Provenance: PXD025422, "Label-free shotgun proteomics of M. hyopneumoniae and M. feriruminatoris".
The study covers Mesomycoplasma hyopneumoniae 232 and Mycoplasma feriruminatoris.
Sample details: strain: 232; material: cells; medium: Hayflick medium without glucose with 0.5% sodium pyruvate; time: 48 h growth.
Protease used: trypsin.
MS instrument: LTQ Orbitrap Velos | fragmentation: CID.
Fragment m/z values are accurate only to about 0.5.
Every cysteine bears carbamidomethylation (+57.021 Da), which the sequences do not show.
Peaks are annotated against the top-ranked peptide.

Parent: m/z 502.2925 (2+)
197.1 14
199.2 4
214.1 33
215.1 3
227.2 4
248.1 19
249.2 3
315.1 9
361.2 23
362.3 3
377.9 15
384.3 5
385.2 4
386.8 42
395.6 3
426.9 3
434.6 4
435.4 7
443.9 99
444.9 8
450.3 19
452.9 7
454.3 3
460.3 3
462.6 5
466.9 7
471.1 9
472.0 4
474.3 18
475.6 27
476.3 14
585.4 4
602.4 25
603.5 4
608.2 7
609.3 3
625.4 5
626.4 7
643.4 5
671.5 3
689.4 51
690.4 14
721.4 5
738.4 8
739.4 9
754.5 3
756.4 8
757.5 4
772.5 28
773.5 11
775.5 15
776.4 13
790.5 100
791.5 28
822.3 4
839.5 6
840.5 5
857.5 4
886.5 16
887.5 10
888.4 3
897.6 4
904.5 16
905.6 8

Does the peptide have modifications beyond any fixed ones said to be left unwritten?
No, none.

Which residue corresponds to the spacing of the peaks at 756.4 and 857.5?
The residue matching the gap of 101.1 is threonine (T), residue mass 101.0.

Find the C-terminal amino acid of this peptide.
Lysine, i.e. K.

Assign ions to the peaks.
248.1	y(2) +TK
361.2	y(3) +L
474.3	y(4) +I
602.4	y(5) +Q
689.4	y(6) +S
790.5	y(7) +T
904.5	y(8) +N
214.1	b(2) +VN
315.1	b(3) +T
643.4	b(6) +SQI
756.4	b(7) +L
857.5	b(8) +T
585.4	y(5)-17
772.5	y(7)-18
386.8	y(7)-18^2
886.5	y(8)-18
443.9	y(8)-18^2
197.1	b(2)-17
384.3	b(4)-18
625.4	b(6)-18
626.4	b(6)-17
738.4	b(7)-18
739.4	b(7)-17
839.5	b(8)-18
362.3	y(3)+i
603.5	y(5)+i
690.4	y(6)+i
757.5	b(7)+i
773.5	y(7)-18+i
791.5	y(7)+i
905.6	y(8)+i

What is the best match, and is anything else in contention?
1. VNTSQILTK | very strong, 99%

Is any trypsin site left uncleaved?
None were missed.

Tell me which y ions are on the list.
y2, y3, y4, y5, y6, y7 and y8.